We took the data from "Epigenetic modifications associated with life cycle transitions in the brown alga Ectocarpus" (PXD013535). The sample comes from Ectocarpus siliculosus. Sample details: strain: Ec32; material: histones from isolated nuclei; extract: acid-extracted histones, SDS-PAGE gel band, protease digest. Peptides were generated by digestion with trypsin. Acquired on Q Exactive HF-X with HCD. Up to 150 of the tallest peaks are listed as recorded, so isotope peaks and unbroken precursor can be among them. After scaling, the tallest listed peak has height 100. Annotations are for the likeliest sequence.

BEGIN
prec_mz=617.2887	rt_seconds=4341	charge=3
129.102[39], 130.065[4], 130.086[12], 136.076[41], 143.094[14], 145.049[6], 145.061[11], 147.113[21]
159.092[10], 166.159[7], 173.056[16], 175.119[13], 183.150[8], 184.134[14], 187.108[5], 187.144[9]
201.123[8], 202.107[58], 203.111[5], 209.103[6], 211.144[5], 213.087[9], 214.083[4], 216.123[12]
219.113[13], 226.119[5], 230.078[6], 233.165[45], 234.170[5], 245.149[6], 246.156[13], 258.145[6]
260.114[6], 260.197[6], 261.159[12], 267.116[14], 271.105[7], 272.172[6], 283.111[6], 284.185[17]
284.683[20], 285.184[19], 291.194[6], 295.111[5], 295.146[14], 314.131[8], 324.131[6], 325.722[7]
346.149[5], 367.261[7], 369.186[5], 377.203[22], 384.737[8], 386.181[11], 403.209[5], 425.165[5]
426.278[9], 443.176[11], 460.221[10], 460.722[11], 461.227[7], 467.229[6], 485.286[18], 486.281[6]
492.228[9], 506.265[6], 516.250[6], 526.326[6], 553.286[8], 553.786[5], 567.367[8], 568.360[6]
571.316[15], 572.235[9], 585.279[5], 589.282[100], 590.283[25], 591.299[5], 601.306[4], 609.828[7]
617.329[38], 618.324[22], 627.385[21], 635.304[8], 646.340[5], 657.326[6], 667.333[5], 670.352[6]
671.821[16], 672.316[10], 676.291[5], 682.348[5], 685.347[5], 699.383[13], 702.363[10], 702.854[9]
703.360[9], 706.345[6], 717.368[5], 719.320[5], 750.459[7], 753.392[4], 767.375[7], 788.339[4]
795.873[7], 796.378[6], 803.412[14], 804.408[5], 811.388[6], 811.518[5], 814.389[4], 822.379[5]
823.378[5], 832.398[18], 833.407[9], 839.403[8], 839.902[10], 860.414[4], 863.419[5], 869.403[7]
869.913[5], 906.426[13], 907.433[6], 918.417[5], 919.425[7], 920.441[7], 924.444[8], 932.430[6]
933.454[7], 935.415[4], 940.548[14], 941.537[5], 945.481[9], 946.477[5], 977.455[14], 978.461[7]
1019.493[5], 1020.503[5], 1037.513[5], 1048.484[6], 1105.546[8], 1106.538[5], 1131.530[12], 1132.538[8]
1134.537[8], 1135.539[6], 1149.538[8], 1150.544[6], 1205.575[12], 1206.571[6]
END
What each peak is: [(147.113, "y1+"), (260.197, "y2+"), (506.265, "y4+"), (635.304, "y5+"), (863.419, "y7+"), (977.455, "y8+"), (1105.546, "y9+"), (553.286, "y9++"), (609.828, "y10++"), (667.333, "y11++"), (702.854, "y12++"), (767.375, "y13++"), (839.403, "y15++"), (173.056, "b2+"), (230.078, "b3+"), (129.102, "y1-H2O+"), (130.086, "y1-NH3+"), (601.306, "y10-NH3++"), (145.061, "a2+"), (553.786, "y9++ M+1"), (703.360, "y12++ M+1"), (839.902, "y15++ M+1"), (978.461, "y8+ M+1")]
Assignment: GDGSEADIKNDIEDMLK
Probability: 90%
Mods: none | Calculated mass: 1848.8411 Da | Bonds covered: 13 of 16 | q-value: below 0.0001 | Measured neutral mass: 1848.844 Da | Residues the ladder does not order: G1-D2, D11-I12, D14-M15